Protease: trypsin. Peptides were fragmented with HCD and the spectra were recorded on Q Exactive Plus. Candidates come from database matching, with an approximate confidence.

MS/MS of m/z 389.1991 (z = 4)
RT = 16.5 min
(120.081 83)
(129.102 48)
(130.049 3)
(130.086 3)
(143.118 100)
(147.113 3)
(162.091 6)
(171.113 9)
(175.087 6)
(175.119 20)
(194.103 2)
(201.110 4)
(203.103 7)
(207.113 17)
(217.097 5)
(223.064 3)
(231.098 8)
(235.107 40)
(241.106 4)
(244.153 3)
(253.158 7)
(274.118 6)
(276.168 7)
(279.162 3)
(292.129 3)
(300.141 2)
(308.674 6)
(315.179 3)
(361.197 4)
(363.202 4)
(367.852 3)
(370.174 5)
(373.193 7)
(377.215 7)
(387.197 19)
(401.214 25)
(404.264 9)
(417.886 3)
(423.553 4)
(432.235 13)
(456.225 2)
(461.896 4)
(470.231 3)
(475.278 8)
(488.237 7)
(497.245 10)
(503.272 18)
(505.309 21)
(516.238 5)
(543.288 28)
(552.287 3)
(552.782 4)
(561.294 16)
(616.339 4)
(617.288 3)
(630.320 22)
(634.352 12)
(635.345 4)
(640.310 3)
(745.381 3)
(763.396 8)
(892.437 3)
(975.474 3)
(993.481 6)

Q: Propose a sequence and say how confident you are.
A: GIDFKTEEETTRK [99%]

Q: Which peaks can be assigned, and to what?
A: 147.113 [y1], 404.264 [y3], 505.309 [y4], 253.158 [y4^2+], 634.352 [y5], 763.396 [y6], 892.437 [y7], 993.481 [y8], 497.245 [y8^2+], 423.553 [y10^3+], 461.896 [y11^3+], 171.113 [b2], 129.102 [y1-H2O], 130.086 [y1-NH3], 244.153 [y4-H2O^2+], 616.339 [y5-H2O], 308.674 [y5-H2O^2+], 745.381 [y6-H2O], 373.193 [y6-H2O^2+], 975.474 [y8-H2O], 488.237 [y8-H2O^2+], 552.287 [y9-H2O^2+], 552.782 [y9-NH3^2+], 543.288 [b5-H2O], 387.197 [b7-H2O^2+], 516.238 [b9-H2O^2+], 617.288 [b11-H2O^2+], 143.118 [a2], 203.103 [int. TT], 231.098 [int. TE], 276.168 [int. FK], 377.215 [int. FKT], 120.081 [F immonium]

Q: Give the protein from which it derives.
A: Elongation factor G (fusA, B8H414), residues 290 to 302.

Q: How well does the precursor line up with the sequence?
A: The mass error is -3.9 ppm, as the calculated m/z is 389.2006.

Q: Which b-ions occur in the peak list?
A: b2.